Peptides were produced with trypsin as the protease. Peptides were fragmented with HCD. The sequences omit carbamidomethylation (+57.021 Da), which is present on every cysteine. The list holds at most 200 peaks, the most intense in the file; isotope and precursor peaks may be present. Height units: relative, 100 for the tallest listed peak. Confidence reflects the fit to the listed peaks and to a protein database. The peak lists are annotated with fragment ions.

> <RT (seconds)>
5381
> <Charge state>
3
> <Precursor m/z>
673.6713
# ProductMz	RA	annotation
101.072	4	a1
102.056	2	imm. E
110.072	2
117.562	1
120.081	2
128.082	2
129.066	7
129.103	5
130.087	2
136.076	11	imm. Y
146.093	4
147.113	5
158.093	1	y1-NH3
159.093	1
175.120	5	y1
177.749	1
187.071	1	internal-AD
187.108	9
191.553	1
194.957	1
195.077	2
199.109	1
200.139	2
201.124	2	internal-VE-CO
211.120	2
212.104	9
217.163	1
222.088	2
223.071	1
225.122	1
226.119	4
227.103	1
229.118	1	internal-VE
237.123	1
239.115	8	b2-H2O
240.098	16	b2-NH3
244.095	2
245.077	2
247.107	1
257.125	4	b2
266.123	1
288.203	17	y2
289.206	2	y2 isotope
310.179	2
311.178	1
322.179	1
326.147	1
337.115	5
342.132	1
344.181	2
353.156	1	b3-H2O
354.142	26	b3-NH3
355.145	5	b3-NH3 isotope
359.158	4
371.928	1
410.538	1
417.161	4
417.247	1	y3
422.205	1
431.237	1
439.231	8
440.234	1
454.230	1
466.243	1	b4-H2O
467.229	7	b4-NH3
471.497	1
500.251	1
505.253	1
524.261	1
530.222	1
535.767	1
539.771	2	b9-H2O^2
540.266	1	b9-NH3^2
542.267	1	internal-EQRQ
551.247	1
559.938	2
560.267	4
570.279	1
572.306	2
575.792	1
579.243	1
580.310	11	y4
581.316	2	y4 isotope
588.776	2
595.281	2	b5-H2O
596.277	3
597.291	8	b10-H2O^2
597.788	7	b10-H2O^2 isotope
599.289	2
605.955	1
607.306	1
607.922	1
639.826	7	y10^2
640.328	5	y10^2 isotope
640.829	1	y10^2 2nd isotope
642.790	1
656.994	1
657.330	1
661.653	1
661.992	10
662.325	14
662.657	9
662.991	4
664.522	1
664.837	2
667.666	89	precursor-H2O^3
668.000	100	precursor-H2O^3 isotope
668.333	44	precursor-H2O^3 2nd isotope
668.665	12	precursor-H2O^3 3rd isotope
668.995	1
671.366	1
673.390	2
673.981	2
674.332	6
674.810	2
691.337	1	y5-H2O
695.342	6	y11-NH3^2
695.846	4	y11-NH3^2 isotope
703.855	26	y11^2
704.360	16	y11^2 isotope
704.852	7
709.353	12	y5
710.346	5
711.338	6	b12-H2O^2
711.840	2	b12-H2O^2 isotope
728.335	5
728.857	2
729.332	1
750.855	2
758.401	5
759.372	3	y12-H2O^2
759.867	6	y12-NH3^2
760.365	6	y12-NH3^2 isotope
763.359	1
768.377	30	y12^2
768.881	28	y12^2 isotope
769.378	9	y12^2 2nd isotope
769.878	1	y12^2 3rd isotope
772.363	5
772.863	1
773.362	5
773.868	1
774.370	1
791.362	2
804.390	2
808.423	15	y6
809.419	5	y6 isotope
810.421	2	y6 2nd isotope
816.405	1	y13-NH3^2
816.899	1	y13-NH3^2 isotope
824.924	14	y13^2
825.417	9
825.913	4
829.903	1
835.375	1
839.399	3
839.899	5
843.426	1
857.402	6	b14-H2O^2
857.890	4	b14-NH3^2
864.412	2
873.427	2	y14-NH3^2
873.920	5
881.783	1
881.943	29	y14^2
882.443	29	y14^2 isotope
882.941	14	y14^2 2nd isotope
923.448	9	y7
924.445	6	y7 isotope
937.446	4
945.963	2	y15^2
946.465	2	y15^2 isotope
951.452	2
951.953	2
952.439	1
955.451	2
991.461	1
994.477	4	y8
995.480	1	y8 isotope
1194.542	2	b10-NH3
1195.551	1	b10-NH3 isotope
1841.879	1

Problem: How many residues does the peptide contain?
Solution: It has 16 residues.

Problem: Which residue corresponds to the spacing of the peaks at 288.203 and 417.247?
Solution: The gap is 129.044, which matches glutamate (E), residue mass 129.043.

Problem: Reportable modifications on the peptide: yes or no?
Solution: No, there is none to report.

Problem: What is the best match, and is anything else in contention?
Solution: {"QQNLEQRQADVEYELR": "firm, 99%"}

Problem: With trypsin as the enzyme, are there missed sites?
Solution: After R7; 1 in total.

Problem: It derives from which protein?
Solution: MICAL-like protein 1 (MICALL1, Q8N3F8), residues 748 to 763.

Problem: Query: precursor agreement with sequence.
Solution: With a calculated m/z of 673.6679, the error comes to +5.1 ppm.

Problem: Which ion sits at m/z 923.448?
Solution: m/z 923.448: y7, the last 7 residues (DVEYELR), charge 1+.